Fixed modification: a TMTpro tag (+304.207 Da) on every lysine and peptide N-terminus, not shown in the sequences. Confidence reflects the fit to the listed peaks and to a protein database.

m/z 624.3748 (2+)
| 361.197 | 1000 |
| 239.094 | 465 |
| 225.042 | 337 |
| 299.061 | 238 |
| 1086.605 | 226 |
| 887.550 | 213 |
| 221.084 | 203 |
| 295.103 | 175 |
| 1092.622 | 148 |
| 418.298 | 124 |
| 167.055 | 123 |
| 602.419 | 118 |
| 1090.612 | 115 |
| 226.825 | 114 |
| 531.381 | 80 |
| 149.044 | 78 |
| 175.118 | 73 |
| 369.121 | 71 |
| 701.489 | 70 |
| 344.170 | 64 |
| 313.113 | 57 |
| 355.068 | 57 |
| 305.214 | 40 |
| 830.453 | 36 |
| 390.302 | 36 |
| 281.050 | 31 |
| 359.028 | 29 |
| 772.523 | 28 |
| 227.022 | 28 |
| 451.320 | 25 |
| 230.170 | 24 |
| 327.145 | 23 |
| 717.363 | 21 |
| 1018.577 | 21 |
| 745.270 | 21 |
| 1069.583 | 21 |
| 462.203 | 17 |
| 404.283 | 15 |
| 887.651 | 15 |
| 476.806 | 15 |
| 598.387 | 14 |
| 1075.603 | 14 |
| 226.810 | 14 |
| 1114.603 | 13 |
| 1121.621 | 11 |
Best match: LLAVADWR
How sure: 0.99
Elemental formula: C52[13C]7H95N13[15N]2O14
Explained intensity: 41%
Neutral mass: 1246.735 Da
Order not shown by the fragments: none
Fragment annotation:
| 361.197 | 1000 | <y2>
| 239.094 | 465 | <?>
| 225.042 | 337 | <?>
| 299.061 | 238 | <?>
| 1086.605 | 226 | <?>
| 887.550 | 213 | <b6>
| 221.084 | 203 | <?>
| 295.103 | 175 | <?>
| 1092.622 | 148 | <?>
| 418.298 | 124 | <b1>
| 167.055 | 123 | <?>
| 602.419 | 118 | <b3>
| 1090.612 | 115 | <?>
| 226.825 | 114 | <?>
| 531.381 | 80 | <b2>
| 149.044 | 78 | <?>
| 175.118 | 73 | <y1>
| 369.121 | 71 | <?>
| 701.489 | 70 | <b4>
| 344.170 | 64 | <y2-NH3>
| 313.113 | 57 | <?>
| 355.068 | 57 | <?>
| 305.214 | 40 | <whole tag>
| 830.453 | 36 | <y7>
| 390.302 | 36 | <a1>
| 281.050 | 31 | <?>
| 359.028 | 29 | <?>
| 772.523 | 28 | <b5>
| 227.022 | 28 | <?>
| 451.320 | 25 | <?>
| 230.170 | 24 | <?>
| 327.145 | 23 | <?>
| 717.363 | 21 | <y6>
| 1018.577 | 21 | <?>
| 745.270 | 21 | <?>
| 1069.583 | 21 | <?>
| 462.203 | 17 | <?>
| 404.283 | 15 | <?>
| 887.651 | 15 | <?>
| 476.806 | 15 | <?>
| 598.387 | 14 | <?>
| 1075.603 | 14 | <?>
| 226.810 | 14 | <?>
| 1114.603 | 13 | <?>
| 1121.621 | 11 | <?>

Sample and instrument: enzyme=trypsin. Data were collected on Orbitrap Fusion Lumos.